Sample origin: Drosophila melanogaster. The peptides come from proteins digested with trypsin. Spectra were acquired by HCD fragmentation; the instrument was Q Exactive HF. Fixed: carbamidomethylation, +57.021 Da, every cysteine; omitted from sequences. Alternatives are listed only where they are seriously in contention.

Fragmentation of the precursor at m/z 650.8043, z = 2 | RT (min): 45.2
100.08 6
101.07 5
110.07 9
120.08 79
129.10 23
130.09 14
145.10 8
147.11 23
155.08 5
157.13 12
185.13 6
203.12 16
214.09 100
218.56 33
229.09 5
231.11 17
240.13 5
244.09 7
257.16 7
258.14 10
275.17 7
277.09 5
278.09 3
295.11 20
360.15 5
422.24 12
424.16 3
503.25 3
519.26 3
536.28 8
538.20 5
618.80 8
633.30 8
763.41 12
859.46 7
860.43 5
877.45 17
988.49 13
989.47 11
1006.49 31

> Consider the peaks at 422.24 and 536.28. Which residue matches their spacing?
The residue matching the gap of 114.04 is asparagine (N), residue mass 114.04.

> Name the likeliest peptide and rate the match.
FM(ox)ENINNFQK
Probability: 99%
Other contenders: -

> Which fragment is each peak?
101.07 is immonium Q, 120.08 is immonium F, 129.10 is y1-H2O, 130.09 is y1-NH3, 147.11 is y1, 229.09 is internal-NN, 231.11 is b2-CH4SO, 244.09 is internal-EN, 257.16 is y2-H2O, 258.14 is y2-NH3, 275.17 is y2, 277.09 is internal-M(ox)E, 295.11 is b2, 360.15 is b3-CH4SO, 422.24 is y3, 424.16 is b3, 519.26 is y4-NH3, 536.28 is y4, 538.20 is b4, 618.80 is parent-CH4SO++, 633.30 is y5-NH3, 763.41 is y6, 860.43 is y7-NH3, 877.45 is y7, 988.49 is y8-H2O, 989.47 is y8-NH3, 1006.49 is y8

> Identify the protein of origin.
Muscle-specific protein 20 (Mp20, P14318), residues 75 to 84.

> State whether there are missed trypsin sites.
No missed sites.